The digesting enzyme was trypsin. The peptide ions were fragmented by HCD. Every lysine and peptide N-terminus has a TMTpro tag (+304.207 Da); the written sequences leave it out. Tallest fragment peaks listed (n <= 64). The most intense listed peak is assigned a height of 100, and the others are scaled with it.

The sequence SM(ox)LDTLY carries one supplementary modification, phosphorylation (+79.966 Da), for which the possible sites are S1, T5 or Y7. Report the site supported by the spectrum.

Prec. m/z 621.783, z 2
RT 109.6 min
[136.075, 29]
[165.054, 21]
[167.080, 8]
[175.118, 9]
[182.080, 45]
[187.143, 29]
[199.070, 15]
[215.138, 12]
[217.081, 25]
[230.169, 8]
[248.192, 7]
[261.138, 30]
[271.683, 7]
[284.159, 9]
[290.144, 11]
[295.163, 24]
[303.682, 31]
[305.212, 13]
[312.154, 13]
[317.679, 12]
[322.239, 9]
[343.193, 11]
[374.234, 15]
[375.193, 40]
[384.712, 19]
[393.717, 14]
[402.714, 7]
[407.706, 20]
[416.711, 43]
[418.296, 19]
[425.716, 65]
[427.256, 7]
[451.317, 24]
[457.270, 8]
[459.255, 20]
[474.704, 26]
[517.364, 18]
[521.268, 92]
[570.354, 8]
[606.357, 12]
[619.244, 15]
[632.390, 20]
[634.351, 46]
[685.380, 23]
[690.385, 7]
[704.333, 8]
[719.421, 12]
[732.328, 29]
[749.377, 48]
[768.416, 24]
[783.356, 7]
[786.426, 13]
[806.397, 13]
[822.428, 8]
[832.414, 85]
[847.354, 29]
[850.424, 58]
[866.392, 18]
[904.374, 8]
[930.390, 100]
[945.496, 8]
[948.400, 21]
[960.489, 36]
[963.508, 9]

The modification is located at S1, i.e. S(ph)M(ox)LDTLY. Checked against b2 at 619.244, b3 at 732.328 and b4 at 847.354: S1 fits, no fit for T5. S1 fits y1 at 182.080, b3 at 732.328 and b4 at 847.354; the alternative, Y7, fails to.

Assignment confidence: almost certain, 99%
Annotation:
mz,ion
182.080,y1
295.163,y2
619.244,b2
732.328,b3
847.354,b4
948.400,b5
521.268,b2-H3PO4
634.351,b3-H3PO4
749.377,b4-H3PO4
783.356,b4-CH4SO
850.424,b5-H3PO4
930.390,b5-H2O
963.508,b6-H3PO4
704.333,a3
136.075,immonium Y
305.212,tag ion